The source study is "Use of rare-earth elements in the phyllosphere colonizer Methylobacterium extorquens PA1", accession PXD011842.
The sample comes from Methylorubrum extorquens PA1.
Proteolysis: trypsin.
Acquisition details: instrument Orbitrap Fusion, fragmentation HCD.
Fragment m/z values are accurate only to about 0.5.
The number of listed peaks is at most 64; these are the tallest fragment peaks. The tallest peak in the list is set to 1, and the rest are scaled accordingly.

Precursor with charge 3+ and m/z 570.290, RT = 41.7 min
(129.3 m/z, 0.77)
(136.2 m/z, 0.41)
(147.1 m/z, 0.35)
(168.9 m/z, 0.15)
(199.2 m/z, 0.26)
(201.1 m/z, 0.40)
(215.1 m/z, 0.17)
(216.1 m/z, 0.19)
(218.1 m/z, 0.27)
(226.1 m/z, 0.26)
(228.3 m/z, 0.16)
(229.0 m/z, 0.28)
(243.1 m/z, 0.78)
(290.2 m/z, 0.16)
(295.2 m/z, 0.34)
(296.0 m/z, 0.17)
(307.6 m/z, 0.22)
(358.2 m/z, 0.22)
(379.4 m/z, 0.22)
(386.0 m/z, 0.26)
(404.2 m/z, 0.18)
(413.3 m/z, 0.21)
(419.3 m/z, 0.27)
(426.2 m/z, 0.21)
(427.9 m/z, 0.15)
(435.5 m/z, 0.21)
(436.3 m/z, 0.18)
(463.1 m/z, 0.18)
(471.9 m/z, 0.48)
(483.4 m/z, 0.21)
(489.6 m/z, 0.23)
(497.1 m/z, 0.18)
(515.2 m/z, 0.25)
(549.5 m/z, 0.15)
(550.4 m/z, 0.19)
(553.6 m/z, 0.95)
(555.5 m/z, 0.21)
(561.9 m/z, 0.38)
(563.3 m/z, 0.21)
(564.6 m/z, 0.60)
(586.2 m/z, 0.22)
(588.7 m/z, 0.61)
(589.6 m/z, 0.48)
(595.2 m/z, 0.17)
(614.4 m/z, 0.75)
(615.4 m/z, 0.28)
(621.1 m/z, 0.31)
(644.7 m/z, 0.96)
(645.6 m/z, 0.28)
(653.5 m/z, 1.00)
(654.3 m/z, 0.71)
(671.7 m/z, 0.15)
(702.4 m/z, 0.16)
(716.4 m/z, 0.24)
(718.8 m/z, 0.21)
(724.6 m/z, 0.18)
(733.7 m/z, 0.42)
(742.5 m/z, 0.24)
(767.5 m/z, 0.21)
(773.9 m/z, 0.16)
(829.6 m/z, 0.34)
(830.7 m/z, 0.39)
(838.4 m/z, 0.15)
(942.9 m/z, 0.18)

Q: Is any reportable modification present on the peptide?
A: Yes. The peptide carries the following: carbamidomethylation on C4.

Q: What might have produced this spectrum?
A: EGGC[+57.0215]EAYLSKPISVAK
Assignment confidence: 0.99

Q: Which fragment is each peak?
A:
* 147.1 = y1
* 218.1 = y2
* 614.4 = y6
* 742.5 = y7
* 829.6 = y8
* 471.9 = y9++
* 553.6 = y10++
* 588.7 = y11++
* 733.7 = y13++
* 767.5 = b7
* 226.1 = b3-H2O
* 515.2 = b5-H2O
* 586.2 = b6-H2O
* 216.1 = a3
* 404.2 = y4 or b4
* 653.5 = y12++ or b12++
* 724.6 = y7-H2O or y13-H2O++
* 564.6 = prec-H2O+++
* 136.2 = imm. Y
* 615.4 = y6 13C

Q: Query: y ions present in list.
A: y1, y2, y6, y7, y8, y9, y10, y11 and y13.